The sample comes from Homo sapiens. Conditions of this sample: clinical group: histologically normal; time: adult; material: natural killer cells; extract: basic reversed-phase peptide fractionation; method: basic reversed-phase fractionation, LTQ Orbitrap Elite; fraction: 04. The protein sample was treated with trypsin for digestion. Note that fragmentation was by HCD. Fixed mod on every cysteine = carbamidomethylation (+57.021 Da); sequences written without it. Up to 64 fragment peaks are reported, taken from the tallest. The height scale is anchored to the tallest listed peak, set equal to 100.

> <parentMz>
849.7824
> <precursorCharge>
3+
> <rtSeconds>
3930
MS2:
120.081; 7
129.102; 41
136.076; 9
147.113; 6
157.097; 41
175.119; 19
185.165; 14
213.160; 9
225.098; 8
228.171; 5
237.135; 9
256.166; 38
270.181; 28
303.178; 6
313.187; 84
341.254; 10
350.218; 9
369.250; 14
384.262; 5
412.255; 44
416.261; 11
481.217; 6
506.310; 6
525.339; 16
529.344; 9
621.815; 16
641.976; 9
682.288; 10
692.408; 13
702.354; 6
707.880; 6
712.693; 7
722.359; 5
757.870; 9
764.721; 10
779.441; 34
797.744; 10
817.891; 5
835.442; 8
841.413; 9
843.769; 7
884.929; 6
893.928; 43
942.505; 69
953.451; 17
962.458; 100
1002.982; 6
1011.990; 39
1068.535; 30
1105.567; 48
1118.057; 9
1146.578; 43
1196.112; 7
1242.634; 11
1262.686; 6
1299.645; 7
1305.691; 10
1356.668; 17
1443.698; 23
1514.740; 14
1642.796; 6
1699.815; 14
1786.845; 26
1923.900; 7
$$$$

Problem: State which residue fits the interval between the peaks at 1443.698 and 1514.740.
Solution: A gap of 71.042 fits alanine (A), residue mass 71.037.

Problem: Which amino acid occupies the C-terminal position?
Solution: R (arginine).

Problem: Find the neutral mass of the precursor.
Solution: Evaluating 3 × (m/z − 1.00728) gives 2546.325 Da.

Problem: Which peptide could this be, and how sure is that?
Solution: (carb)-LVGVLVHSGQASGGHYYSYIIQR - 99%

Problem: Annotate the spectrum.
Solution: 175.119 (y1); 303.178 (y2); 416.261 (y3); 529.344 (y4); 692.408 (y5); 779.441 (y6); 942.505 (y7); 1105.567 (y8); 1242.634 (y9); 621.815 (y9++); 1299.645 (y10); 1356.668 (y11); 1443.698 (y12); 722.359 (y12++); 1514.740 (y13); 757.870 (y13++); 1642.796 (y14); 1699.815 (y15); 1786.845 (y16); 893.928 (y16++); 1923.900 (y17); 962.458 (y17++); 1011.990 (y18++); 1068.535 (y19++); 1146.578 (y21++); 764.721 (y21+++); 1196.112 (y22++); 797.744 (y22+++); 157.097 (b1); 256.166 (b2); 313.187 (b3); 412.255 (b4); 525.339 (b5); 1305.691 (b14); 841.413 (y15-H2O++); 953.451 (y17-H2O++); 1002.982 (y18-H2O++); 129.102 (a1); 228.171 (a2); 384.262 (a4); 843.769 (prec-H2O+++); 185.165 (VL-CO internal); 213.160 (VL internal); 225.098 (HS internal); 237.135 (VH internal); 270.181 (GVL internal); 350.218 (LVH internal); 369.250 (VGVL internal); 136.076 (imm Y)